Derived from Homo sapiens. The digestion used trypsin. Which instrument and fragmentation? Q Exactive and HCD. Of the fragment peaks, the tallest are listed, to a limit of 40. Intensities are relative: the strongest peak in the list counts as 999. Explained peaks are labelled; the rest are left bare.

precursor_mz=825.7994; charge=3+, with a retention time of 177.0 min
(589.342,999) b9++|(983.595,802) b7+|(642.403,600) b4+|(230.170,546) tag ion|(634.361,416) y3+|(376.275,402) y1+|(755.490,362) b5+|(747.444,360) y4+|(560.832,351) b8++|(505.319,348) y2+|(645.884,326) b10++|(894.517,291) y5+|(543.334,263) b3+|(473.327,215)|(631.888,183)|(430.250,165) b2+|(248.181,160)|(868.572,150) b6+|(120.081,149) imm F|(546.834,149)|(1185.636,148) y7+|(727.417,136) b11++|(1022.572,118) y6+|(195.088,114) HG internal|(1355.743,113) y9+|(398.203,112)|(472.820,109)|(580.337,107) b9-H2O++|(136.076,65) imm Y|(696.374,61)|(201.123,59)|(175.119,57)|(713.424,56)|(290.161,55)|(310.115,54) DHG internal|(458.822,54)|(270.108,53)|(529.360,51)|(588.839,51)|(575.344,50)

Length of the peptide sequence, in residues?
It contains 17 residues.

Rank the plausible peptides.
[+229.1629]-AELVLLDHGLYQFLEEK[+229.1629]
Confidence in the match: 99%

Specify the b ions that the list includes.
b2, b3, b4, b5, b6, b7, b8, b9, b10 and b11.

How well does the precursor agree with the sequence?
Theory gives m/z 825.8015; the error is then -2.5 ppm.

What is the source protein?
Uncharacterized aarF domain-containing protein kinase 5 (ADCK5, Q3MIX3), residues 376 to 392.